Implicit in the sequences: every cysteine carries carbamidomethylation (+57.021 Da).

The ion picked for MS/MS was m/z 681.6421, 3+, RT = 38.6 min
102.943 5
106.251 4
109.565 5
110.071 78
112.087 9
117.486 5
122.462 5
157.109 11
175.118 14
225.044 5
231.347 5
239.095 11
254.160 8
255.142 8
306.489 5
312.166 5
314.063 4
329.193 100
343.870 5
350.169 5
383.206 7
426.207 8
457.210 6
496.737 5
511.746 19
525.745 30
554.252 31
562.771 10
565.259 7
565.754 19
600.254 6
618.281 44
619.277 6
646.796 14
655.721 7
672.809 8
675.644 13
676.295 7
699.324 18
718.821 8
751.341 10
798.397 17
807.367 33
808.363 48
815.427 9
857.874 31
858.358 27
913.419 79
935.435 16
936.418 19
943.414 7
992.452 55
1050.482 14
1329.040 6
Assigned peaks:
| m/z | ion |
|---|---|
| 175.118 | y1 |
| 329.193 | y3 |
| 751.341 | y7 |
| 808.363 | y8 |
| 936.418 | y9 |
| 565.754 | y11^2 |
| 672.809 | y13^2 |
| 254.160 | b2 |
| 383.206 | b3 |
| 600.254 | b5 |
| 699.324 | b6 |
| 350.169 | b6^2 |
| 798.397 | b7 |
| 913.419 | b8 |
| 457.210 | b8^2 |
| 1050.482 | b9 |
| 525.745 | b9^2 |
| 554.252 | b10^2 |
| 618.281 | b11^2 |
| 646.796 | b12^2 |
| 718.821 | b14^2 |
| 857.874 | b16^2 |
| 157.109 | y1-H2O |
| 255.142 | y2-NH3 |
| 312.166 | y3-NH3 |
| 676.295 | y6-H2O |
| 675.644 | precursor-H2O^3 |
| 110.071 | imm(H) |
| 112.087 | imm(R-NH3) |
Suggested sequence: RPEGCVVDHGQGGSYN(deam)GPR, high, 98%
Modifications: deamidation on N16; Chemical formula: C83H127N29O30S; Monoisotopic mass: 2041.9024 Da; Explained intensity: 71%; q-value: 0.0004; Residues whose order the peaks leave open: R1-P2, G4-C5, G13-S14, Y15-N16, G17-P18

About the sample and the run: Digestion was done with trypsin. Fragmentation was carried out by HCD, with Orbitrap Exploris 480 as the instrument.